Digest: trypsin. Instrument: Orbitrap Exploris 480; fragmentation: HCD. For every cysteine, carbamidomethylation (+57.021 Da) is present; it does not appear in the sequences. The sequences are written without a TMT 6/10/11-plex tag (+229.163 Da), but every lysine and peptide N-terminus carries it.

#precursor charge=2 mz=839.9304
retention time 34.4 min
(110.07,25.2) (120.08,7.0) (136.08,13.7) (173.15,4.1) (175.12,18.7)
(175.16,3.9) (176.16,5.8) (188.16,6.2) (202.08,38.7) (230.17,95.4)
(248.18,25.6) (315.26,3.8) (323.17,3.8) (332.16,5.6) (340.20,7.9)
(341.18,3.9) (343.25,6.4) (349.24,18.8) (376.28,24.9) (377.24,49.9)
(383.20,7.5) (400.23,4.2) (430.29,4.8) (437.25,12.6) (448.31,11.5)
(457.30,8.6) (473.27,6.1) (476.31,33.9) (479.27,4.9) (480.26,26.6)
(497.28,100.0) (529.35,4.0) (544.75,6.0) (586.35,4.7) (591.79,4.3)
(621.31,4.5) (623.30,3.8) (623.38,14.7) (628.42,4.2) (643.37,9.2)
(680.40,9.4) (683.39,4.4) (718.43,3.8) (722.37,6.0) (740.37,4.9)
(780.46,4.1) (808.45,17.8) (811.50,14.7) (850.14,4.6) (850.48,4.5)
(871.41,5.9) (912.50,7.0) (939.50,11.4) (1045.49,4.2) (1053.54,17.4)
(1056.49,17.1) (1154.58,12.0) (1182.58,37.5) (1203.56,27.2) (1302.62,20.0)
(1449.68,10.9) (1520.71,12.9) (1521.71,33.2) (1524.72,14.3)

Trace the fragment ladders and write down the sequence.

With a charge of 2+, the precursor at m/z 839.9304 amounts to 1677.846 Da as a neutral molecule.

Series: y; read from: C-terminus; start: water plus a proton (19.018):
y1 175.12: +156.10 = R
y 400.23: +225.11 = possibly P + Q (order not shown)
y 497.28: +97.05 = P
y 740.37: +243.09 = possibly D + Q, or E + N, or G + W (order not shown)
y 871.41: +131.04 = M
y 1056.49: +185.08 = possibly A + N, or G + Q (order not shown)
y 1203.56: +147.07 = F
y 1302.62: +99.06 = V
Gap between the last y ion and the whole peptide (MH+): 376.23 = F with the terminal +229.16

b ladder as read from the N-terminus, with a proton (1.007) as the base:
b1 377.24: +376.23 = F with the terminal +229.16
b2 476.31: +99.07 = V
b3 623.38: +147.07 = F
b4 680.40: +57.02 = G
b5 808.45: +128.05 = Q
b6 939.50: +131.05 = M
b7 1053.54: +114.04 = N
b8 1182.58: +129.04 = E

Combined: FVFGQMNEP{225.11}R. These steps give only the mass of each gap.

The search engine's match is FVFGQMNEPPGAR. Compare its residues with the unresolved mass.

PGA accounts for the 225.11 gap (calc. 225.111).
Peptide mass: 1677.850 Da (calculated).

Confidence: confident
Interpreted peaks: imm. F 120.08, y1 175.12, tag ion 230.17, internal PPGA 323.17, a1 349.24, b1 377.24, y4-NH3 383.20, y4 400.23, a2 448.31, b2 476.31, y5-NH3 480.26, y5 497.28, b3 623.38, b4 680.40, y7 740.37, a5 780.46, b5 808.45, y8 871.41, b6 939.50, b7 1053.54, y10 1056.49, a8 1154.58, b8 1182.58, y11 1203.56, y12 1302.62